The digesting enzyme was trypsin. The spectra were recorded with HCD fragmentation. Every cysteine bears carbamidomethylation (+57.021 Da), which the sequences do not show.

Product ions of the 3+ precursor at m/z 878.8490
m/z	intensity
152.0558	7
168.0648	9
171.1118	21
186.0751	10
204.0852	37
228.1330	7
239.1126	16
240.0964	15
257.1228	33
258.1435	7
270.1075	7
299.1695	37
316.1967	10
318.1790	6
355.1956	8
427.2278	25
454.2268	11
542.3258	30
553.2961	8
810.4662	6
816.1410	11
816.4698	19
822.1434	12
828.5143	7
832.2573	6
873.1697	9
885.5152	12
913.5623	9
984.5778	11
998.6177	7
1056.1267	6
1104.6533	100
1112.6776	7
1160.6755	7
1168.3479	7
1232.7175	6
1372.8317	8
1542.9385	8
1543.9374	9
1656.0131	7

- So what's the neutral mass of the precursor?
  (m/z − 1.00728) × 3 = 2633.525 Da.

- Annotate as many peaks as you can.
  1104.6533 -> y22++ | 299.1695 -> b3 | 257.1228 -> QQ internal | 542.3258 -> y5 | 427.2278 -> b4 | 171.1118 -> b2 | 822.1434 -> y24+++ | 885.5152 -> y9 | 984.5778 -> y10 | 454.2268 -> PDGLA internal | 913.5623 -> y18++ | 1543.9374 -> y15 M+1 | 873.1697 -> prec-NH3+++ | 1542.9385 -> y15 | 553.2961 -> PDGLAV internal | 1372.8317 -> y13 | 270.1075 -> PDG internal | 828.5143 -> y16++ | 1112.6776 -> y11 | 258.1435 -> y2-NH3 | 228.1330 -> VQ internal | 1656.0131 -> y16 | 998.6177 -> y20++ | 1056.1267 -> y21++ | 1232.7175 -> y24++ | 318.1790 -> GIF internal

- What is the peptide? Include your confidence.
  AVQQPDGLAVLGIFLKVGSAKPGLQK
Posterior probability: 0.99